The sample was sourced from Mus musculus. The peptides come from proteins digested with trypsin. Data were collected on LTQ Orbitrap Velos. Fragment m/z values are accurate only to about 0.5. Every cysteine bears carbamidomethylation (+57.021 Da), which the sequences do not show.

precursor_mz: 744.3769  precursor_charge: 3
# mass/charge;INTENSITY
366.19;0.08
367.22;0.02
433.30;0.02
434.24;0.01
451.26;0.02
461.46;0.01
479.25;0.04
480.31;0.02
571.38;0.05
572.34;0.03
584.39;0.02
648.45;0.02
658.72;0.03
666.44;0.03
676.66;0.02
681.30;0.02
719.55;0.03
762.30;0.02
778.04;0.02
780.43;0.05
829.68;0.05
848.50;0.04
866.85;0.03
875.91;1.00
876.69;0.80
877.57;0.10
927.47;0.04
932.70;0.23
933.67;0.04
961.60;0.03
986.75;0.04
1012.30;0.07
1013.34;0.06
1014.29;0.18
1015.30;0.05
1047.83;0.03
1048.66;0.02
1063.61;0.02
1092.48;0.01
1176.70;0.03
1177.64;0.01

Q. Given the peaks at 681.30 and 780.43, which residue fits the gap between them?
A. The spacing comes out at 99.13. That corresponds to valine (V), residue mass 99.07.

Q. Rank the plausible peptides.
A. HAVDEEVFKNTLEASVSDLK
Confidence: 0.99

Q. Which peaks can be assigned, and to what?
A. y6 (648.45) | y7 (719.55) | y8 (848.50) | y9 (961.60) | y11 (1176.70) | y18++ (1012.30) | y19++ (1047.83) | b6 (681.30) | b7 (780.43) | b8 (927.47) | b18++ (986.75) | y11 13C (1177.64)

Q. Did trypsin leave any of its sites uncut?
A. 1, namely after K9.

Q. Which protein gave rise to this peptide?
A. Scaffold attachment factor B2 (Safb2, Q80YR5), residues 175 to 194; it is shared, with other genes numbering 1.

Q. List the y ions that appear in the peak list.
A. y6, y7, y8, y9, y11, y18 and y19.